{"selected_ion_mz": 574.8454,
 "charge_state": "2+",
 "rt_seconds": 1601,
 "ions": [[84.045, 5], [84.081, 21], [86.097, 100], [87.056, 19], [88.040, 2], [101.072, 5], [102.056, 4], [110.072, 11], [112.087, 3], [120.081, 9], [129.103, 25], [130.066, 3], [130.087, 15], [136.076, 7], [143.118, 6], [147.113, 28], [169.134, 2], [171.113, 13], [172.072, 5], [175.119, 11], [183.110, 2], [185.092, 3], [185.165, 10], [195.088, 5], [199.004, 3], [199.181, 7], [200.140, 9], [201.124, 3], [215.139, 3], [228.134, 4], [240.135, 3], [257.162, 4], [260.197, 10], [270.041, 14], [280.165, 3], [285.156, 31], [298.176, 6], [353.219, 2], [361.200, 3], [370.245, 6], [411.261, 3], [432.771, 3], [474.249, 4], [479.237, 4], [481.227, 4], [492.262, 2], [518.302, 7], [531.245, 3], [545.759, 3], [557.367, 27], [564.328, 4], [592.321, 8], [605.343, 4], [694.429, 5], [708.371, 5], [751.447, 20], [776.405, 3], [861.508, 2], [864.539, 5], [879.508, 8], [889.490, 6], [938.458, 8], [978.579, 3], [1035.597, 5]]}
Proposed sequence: LGNIGHPSILK
Match probability: 99%
Modifications: none
Error: +4.3 ppm
Intensity explained: 73%
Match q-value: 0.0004
Labelled peaks:
y1 +K 147.113
y2 +L 260.197
y5 +PSI 557.367
y6 +H 694.429
y7 +G 751.447
y8 +I 864.539
y8 2+ 432.771
y9 +N 978.579
y10 +G 1035.597
y10 2+ 518.302
b2 +LG 171.113
b3 +N 285.156
b6 +IGH 592.321
b8 +PS 776.405
b9 +I 889.490
y1-H2O 129.103
y1-NH3 130.087
a2 143.118
a3 257.162
a6 564.328
int. GN 172.072
int. PS 185.092
int. GH 195.088
int. NI-CO 200.140
int. SI 201.124
int. NI 228.134
int. PSI-H2O 280.165
int. PSI 298.176
int. PSIL 411.261
imm K-NH3 84.081
imm L/I 86.097
imm N 87.056
imm H 110.072

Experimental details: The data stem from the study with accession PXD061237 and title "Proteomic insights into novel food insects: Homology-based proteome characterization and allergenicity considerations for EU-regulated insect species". Dried whole insects milled to powder; heterogeneous phase digestion with trypsin after TCEP reduction and IAA alkylation; nano-HPLC C18 (short 12 min or long 92 min gradient), Q Exactive DDA top 10. Sample conditions: material: dried whole insect powder. Protein digestion was performed with trypsin. The mass spectrometer used for acquisition was Q Exactive HF.